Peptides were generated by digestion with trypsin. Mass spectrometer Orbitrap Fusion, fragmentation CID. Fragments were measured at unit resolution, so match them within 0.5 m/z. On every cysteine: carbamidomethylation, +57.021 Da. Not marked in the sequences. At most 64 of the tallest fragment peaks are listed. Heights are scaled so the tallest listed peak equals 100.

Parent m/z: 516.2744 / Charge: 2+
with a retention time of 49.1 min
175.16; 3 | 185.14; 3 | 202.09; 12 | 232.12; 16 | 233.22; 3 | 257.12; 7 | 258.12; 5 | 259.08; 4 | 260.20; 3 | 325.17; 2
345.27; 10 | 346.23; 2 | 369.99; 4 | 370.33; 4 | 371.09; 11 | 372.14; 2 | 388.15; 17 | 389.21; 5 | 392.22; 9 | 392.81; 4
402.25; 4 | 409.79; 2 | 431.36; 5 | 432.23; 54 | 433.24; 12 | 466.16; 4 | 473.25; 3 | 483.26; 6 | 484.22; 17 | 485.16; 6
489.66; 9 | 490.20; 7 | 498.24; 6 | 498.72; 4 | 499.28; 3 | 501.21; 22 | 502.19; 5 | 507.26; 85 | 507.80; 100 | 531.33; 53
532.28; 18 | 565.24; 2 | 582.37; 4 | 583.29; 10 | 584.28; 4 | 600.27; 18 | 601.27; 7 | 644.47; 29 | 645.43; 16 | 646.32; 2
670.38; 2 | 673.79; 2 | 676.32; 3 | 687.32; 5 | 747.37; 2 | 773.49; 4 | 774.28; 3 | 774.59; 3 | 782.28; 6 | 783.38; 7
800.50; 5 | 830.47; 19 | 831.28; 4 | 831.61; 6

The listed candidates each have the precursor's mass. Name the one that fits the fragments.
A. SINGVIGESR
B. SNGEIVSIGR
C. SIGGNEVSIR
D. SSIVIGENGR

The answer is B. Matching b and y ions: 5 for A, 16 for B, 6 for C and 7 for D.

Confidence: 99%
Assigned peaks:
| m/z | ion |
|---|---|
| 507.26 | precursor-H2O^2 |
| 432.23 | y4 |
| 531.33 | y5 |
| 644.47 | y6 |
| 501.21 | b5 |
| 830.47 | y8 |
| 600.27 | b6 |
| 532.28 | y5+i |
| 388.15 | b4 |
| 484.22 | b5-NH3 |
| 232.12 | y2 |
| 433.24 | y4+i |
| 202.09 | b2 |
| 371.09 | b4-NH3 |
| 345.27 | y3 |
| 583.29 | b6-NH3 |
| 783.38 | b8-NH3 |
| 601.27 | b6+i |
| 483.26 | b5-H2O |
| 485.16 | b5-NH3+i |
| 687.32 | b7 |
| 502.19 | b5+i |
| 800.50 | b8 |
| 389.21 | b4+i |
| 582.37 | b6-H2O |
| 584.28 | b6-NH3+i |
| 831.28 | y8+i |
| 773.49 | y7 |
| 185.14 | b2-NH3 |
| 175.16 | y1 |
| 670.38 | b7-NH3 |
| 372.14 | b4-NH3+i |